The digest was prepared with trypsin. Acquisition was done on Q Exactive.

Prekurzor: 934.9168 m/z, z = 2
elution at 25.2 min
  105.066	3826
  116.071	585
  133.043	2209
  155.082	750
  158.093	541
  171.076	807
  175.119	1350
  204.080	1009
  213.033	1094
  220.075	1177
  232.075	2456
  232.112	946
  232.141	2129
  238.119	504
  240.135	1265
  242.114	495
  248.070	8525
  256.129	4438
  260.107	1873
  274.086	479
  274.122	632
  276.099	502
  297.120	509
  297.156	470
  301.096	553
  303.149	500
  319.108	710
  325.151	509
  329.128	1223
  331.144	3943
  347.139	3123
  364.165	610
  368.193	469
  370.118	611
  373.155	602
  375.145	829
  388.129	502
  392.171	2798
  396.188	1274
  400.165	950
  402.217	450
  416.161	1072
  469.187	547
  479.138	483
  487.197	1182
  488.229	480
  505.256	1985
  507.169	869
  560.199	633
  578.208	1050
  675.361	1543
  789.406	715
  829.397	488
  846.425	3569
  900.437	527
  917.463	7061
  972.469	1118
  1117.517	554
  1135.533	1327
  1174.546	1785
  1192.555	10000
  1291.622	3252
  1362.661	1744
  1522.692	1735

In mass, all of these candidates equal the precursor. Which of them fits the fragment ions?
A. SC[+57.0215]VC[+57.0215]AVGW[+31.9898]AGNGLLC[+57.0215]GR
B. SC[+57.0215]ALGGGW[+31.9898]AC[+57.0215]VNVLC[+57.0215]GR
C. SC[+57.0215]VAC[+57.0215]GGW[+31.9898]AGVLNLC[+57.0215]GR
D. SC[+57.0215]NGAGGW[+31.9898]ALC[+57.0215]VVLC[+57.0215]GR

Answer: A
The number of matched b and y ions is 17 for A, 6 for B, 9 for C and 5 for D.

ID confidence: 0.90
Fragment ions: 175.119 is y1; 232.141 is y2; 392.171 is y3; 505.256 is y4; 675.361 is y6; 789.406 is y7; 846.425 is y8; 917.463 is y9; 1135.533 is y10; 1192.555 is y11; 1291.622 is y12; 1362.661 is y13; 1522.692 is y14; 248.070 is b2; 347.139 is b3; 507.169 is b4; 578.208 is b5; 158.093 is y1-NH3; 375.145 is y3-NH3; 488.229 is y4-NH3; 829.397 is y8-NH3; 900.437 is y9-NH3; 329.128 is b3-H2O; 560.199 is b5-H2O; 220.075 is a2; 204.080 is internal-C[+57.0215]A-CO; 232.075 is internal-C[+57.0215]A; 232.112 is internal-C[+57.0215]V-CO; 260.107 is internal-C[+57.0215]V; 274.122 is internal-LC[+57.0215]; 276.099 is internal-GW[+31.9898]; 331.144 is internal-VC[+57.0215]A; 133.043 is imm. C(cam)